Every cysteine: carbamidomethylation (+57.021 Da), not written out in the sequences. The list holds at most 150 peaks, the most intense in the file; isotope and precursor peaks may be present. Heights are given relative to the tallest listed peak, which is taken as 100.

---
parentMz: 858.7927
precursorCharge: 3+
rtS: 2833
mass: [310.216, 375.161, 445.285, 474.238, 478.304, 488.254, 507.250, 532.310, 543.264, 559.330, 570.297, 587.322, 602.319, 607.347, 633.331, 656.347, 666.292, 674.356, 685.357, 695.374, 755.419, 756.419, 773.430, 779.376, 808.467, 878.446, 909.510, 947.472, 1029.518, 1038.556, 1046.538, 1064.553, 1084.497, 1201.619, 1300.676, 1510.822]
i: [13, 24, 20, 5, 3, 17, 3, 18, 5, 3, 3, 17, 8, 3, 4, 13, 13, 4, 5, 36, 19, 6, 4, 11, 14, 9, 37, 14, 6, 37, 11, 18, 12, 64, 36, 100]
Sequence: YQPNYIVSVPLVYETLYSGIQK, secure, 99%
PTMs: none; Formula: C122H184N26O35; Theoretical neutral mass: 2573.3417 Da; Precursor error: +5.6 ppm; Intensity explained: 81%; Bond coverage: 12 of 21; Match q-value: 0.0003; Precursor neutral mass: 2573.356 Da; Residues whose order the peaks leave open: Y1-Y5, S8-V9, P10-L11, G19-K22
Annotated peaks: 1510.822 (y13), 1201.619 (y10), 909.510 (y8), 1038.556 (y9), 695.374 (y6), 1300.676 (y11), 445.285 (y4), 1064.553 (b9), 532.310 (y5), 488.254 (internal PNYI), 587.322 (internal PNYIV), 947.472 (b8-H2O), 808.467 (y7), 666.292 (b5), 310.216 (internal VPL), 779.376 (b6), 1046.538 (b9-H2O), 878.446 (b7), 602.319 (internal PLVYE), 674.356 (internal PNYIVS), 507.250 (internal YETL)

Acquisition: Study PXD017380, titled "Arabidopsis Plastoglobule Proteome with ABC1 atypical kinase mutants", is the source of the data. Organism(s): Arabidopsis thaliana. Recorded for this sample: strain: Col-0; time: 2.5 weeks growth; medium: soil, 16 hour photoperiod. Digestion: trypsin. For these measurements the instrument was Q Exactive.